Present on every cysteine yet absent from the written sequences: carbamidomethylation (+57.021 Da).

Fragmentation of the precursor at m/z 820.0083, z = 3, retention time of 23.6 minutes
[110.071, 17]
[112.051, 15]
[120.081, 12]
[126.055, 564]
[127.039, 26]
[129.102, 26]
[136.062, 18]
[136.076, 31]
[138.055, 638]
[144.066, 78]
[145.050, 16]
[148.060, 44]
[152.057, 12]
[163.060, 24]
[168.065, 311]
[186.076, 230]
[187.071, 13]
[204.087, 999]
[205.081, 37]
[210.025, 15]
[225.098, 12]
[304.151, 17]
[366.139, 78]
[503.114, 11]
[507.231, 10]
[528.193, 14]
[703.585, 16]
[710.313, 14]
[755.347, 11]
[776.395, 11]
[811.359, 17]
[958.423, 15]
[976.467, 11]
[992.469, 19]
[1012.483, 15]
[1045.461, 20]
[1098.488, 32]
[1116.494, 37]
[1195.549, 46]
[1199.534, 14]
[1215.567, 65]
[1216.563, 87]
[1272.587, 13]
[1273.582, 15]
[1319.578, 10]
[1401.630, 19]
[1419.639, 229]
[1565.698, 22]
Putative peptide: SHPN(HexNAc3Hex3Fuc1)ATFSAVGE
Conf.: 90%
PTMs: an N-glycan of composition HexNAc3Hex3Fuc1 on N4 | Molecular formula: C100H156N18O53 | Calculated mass: 2457.0065 Da | Bond coverage: 6 of 11 | Observed mass: 2457.003 Da | Residues the ladder does not order: S1-H2, P3-A5, T6-F7, S8-A9
Fragment annotation: 110.071 imm(H); 120.081 imm(F); 138.055 oxonium HexNAc fragment; 144.066 oxonium HexNAc fragment; 148.060 y1; 168.065 oxonium HexNAc-2H2O; 186.076 oxonium HexNAc-H2O; 187.071 y2-H2O; 204.087 oxonium HexNAc; 205.081 y2; 225.098 b2; 304.151 y3; 366.139 oxonium HexHexNAc; 507.231 b5; 528.193 oxonium Hex2HexNAc; 755.347 b7; 992.469 y10; 1012.483 b10; 1216.563 Y0; 1419.639 Y1; 1565.698 Y1+Fuc

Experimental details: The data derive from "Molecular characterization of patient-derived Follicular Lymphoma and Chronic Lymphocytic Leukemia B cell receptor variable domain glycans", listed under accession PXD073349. The sample analysed here came from Homo sapiens. The study characterises N-glycans occupying variable domain glycosylation sites of B cell receptors from patient-derived follicular lymphoma tumours, with chronic lymphocytic leukemia B cell clones as comparators. Immunoglobulins (IgG and IgM BCRs) were separated on gels and bands were digested and analysed by glycopeptide LC-MS; molecular dynamics relates glycan processing to site accessibility. The sample: material: B cell receptor immunoglobulin (gel band); isotype: IgM. The protein sample was treated with Glu-C for digestion. Run on Orbitrap Exploris 480.